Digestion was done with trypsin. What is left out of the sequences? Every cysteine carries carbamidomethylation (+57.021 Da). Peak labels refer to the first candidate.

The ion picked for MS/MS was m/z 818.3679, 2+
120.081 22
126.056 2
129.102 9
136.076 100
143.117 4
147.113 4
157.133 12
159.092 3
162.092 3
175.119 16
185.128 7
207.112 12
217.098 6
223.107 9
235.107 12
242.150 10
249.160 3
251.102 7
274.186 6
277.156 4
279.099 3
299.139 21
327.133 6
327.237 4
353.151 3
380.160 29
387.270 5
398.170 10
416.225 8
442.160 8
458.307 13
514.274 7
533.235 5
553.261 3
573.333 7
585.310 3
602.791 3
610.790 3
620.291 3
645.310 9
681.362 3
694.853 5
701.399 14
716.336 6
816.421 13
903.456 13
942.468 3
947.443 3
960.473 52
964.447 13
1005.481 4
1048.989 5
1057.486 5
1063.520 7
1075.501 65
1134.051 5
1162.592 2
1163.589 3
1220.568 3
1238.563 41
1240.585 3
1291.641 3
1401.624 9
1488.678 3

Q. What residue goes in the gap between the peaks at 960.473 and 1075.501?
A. Observed 115.028, residue mass 115.027, matched to aspartate (D).

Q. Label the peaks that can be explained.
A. y1 +R 175.119, y2 +V 274.186, y3 +L 387.270, y4 +A 458.307, y5 +D 573.333, y6 +Q 701.399, y7 +D 816.421, y8 +S 903.456, y9 +G 960.473, y10 +D 1075.501, y11 +Y 1238.563, y12 +Y 1401.624, b2 +FS 235.107, b3 +Y 398.170, y9-H2O 942.468, y10-H2O 1057.486, b2-H2O 217.098, b3-H2O 380.160, a2 207.112, internal-SY-CO 223.107, internal-SY 251.102, internal-YD 279.099, internal-YY-CO 299.139, internal-YY 327.133, internal-YYD 442.160, immonium F 120.081, immonium Y 136.076

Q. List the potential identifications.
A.
- FSYYDGSDQDALVR, probability 0.99
Likely interfering peptide: ALGISPFHEHAEVVFTANDSGPR/3 at m/z 817.74, with b2 185.128, b3 242.150, y4 416.225, y7 716.336, y9 964.447, y10 1063.520